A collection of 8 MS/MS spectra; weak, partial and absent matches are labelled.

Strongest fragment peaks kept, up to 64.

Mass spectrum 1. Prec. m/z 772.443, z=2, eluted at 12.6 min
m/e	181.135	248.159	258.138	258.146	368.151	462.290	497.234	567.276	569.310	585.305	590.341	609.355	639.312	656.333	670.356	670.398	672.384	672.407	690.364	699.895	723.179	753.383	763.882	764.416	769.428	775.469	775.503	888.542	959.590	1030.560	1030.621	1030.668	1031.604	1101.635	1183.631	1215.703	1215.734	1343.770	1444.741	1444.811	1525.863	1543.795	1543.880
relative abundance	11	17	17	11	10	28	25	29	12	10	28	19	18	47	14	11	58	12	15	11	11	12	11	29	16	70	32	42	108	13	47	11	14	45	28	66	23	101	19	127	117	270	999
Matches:
1) VTGANAAAIK[Carbamidomethyl]QTITK | high
Theoretical neutral mass: 1542.8730 Da
Marked peaks: 248.159 = y2, 462.290 = y4, 590.341 = y5, 775.469 = y6, 888.542 = y7, 959.590 = y8, 1030.621 = y9, 1215.703 = y11, 1343.770 = y13, 672.384 = y13^2+, 1444.811 = y14, 258.146 = b3, 585.305 = b7, 656.333 = b8, 769.428 = b9, 1183.631 = b12, 497.234 = b6-NH3, 639.312 = b8-NH3, 1543.880 = precursor

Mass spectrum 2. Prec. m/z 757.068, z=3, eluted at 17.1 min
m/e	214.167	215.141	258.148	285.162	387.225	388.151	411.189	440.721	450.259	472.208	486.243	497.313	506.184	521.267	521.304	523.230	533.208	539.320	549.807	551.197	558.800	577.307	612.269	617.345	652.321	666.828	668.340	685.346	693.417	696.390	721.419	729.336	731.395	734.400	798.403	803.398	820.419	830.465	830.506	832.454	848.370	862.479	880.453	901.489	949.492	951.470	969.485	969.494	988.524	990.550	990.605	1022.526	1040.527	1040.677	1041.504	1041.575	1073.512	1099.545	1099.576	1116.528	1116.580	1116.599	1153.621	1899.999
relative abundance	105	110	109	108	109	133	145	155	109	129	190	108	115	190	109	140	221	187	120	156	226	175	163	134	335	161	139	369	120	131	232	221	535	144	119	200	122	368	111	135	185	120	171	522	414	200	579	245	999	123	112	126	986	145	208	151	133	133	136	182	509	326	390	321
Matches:
1) ELKPEVDSAALQSAVNELDLK | high
Theoretical neutral mass: 2268.1849 Da
Cleavage: one end was not made by the enzyme
Marked peaks: 617.345 = y5, 731.395 = y6, 830.465 = y7, 901.489 = y8, 988.524 = y9, 1116.580 = y10, 558.800 = y10^2+, 696.390 = b6, 969.485 = b9, 1040.527 = b10, 1153.621 = b11, 577.307 = b11^2+, 1099.576 = y10-NH3, 880.453 = b8-H2O, 440.721 = b8-H2O^2+, 951.470 = b9-H2O, 1022.526 = b10-H2O, 215.141 = a2

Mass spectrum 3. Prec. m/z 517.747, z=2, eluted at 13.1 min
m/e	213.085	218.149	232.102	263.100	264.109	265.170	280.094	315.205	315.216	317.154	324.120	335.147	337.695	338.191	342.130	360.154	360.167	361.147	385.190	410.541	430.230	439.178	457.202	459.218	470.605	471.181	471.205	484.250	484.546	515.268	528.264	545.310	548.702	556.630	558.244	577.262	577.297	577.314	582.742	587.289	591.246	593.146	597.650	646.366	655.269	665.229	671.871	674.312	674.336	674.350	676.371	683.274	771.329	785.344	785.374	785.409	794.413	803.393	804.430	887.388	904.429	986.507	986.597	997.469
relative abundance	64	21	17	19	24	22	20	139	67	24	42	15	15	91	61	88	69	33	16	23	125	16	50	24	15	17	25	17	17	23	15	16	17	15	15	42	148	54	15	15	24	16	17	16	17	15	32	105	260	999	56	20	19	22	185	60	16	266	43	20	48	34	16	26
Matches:
1) ETEPFDPAK picked at isotope +1 | very high
Theoretical neutral mass: 1032.4764 Da
Marked peaks: 218.149 = y2, 315.205 = y3, 430.230 = y4, 577.297 = y5, 674.350 = y6, 803.393 = y7, 887.388 = b8, 785.374 = y7-H2O, 213.085 = b2-H2O, 342.130 = b3-H2O, 439.178 = b4-H2O, 263.100 = int FD, 360.154 = int PFD

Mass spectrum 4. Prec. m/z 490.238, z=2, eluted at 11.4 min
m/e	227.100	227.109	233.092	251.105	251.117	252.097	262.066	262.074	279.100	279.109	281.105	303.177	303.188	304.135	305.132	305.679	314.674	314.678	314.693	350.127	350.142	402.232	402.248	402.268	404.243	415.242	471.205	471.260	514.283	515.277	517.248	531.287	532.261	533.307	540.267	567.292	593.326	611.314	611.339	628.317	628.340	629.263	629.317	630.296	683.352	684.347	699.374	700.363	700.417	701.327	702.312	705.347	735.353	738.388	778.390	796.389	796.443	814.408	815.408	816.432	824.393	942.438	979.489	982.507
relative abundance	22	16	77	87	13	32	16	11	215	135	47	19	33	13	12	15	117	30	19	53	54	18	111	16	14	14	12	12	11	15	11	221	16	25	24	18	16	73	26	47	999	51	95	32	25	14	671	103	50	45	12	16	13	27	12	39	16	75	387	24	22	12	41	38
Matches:
1) YDAPEVQR picked at isotope +2 | very high
Theoretical neutral mass: 976.4614 Da
Marked peaks: 303.177 = y2, 402.248 = y3, 531.287 = y4, 628.340 = y5, 314.674 = y5^2+, 699.374 = y6, 814.408 = y7, 279.100 = b2, 350.142 = b3, 611.314 = y5-NH3, 796.389 = y7-H2O, 251.105 = a2, 227.100 = int PE, 815.408 = y7 isotope

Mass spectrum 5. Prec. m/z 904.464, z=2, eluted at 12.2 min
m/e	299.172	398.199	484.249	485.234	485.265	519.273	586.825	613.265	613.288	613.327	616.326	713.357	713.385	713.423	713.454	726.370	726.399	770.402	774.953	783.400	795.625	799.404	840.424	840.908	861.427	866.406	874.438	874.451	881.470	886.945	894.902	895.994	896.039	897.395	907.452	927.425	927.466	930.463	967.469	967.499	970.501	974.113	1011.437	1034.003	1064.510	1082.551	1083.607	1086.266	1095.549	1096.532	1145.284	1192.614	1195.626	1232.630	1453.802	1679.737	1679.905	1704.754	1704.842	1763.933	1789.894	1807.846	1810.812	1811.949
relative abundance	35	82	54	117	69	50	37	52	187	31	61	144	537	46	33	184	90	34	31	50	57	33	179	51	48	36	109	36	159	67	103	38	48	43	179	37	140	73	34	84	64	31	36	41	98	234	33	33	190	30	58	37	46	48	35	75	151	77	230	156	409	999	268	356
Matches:
1) [Carbamidomethyl]-APTASQINSPAPPPSSTK | moderate
Marked peaks: 519.273 = y5, 616.326 = y6, 713.385 = y7, 881.470 = y9, 1082.551 = y11, 1195.626 = y12, 398.199 = b4, 485.234 = b5, 613.288 = b6, 726.370 = b7, 840.424 = b8, 927.466 = b9, 1095.549 = b11, 1192.614 = b12, 783.400 = y16-NH3^2+, 299.172 = a3

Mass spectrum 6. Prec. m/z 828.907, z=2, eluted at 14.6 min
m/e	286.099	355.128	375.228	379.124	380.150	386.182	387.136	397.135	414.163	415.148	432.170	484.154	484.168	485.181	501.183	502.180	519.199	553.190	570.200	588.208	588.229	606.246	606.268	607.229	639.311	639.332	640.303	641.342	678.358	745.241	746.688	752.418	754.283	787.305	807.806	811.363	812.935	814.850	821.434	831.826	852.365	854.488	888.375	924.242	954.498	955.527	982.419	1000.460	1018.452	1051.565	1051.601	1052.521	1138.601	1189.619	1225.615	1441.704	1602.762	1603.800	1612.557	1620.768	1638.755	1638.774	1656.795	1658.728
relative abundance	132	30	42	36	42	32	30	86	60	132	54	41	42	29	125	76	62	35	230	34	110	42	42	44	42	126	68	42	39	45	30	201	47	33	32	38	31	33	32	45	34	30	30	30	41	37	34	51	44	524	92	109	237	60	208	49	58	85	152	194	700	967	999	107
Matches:
1) QSSESSPTTITYDIK | very high
Theoretical neutral mass: 1655.7890 Da
Cleavage: one end was not made by the enzyme
Marked peaks: 375.228 = y3, 639.332 = y5, 752.418 = y6, 954.498 = y8, 1051.565 = y9, 1138.601 = y10, 1225.615 = y11, 1441.704 = y13, 432.170 = b4, 519.199 = b5, 606.246 = b6, 1018.452 = b10, 286.099 = b3-NH3, 414.163 = b4-H2O, 415.148 = b4-NH3, 502.180 = b5-NH3, 588.229 = b6-H2O, 787.305 = b8-NH3, 888.375 = b9-NH3, 1000.460 = b10-H2O, 1656.795 = precursor

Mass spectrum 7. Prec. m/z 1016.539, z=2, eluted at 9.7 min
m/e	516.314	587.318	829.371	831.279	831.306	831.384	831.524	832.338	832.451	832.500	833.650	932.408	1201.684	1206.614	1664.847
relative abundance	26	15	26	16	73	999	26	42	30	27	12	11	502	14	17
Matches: no confident match

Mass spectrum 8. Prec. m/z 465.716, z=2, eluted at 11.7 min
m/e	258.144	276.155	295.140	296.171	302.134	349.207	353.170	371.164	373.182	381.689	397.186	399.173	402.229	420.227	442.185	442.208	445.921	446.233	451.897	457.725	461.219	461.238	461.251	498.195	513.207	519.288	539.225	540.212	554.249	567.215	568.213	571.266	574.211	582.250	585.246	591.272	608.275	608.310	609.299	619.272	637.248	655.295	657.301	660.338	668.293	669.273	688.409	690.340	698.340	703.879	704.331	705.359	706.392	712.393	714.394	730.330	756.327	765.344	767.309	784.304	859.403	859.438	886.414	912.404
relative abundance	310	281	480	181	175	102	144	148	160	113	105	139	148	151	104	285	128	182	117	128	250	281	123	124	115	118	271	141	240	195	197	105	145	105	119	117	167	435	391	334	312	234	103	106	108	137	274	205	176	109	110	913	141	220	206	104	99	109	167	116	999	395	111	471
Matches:
1) AD[Dehydrated]GPFNAEK | high
Theoretical neutral mass: 929.4243 Da
Marked peaks: 276.155 = y2, 461.238 = y4, 608.310 = y5, 705.359 = y6, 381.689 = y7^2+, 859.403 = y8, 655.295 = b7, 258.144 = y2-H2O, 591.272 = y5-NH3, 373.182 = y7-NH3^2+, 567.215 = b6-NH3, 767.309 = b8-NH3

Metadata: The protein sample was treated with trypsin for digestion. Instrument: autoflex, CID.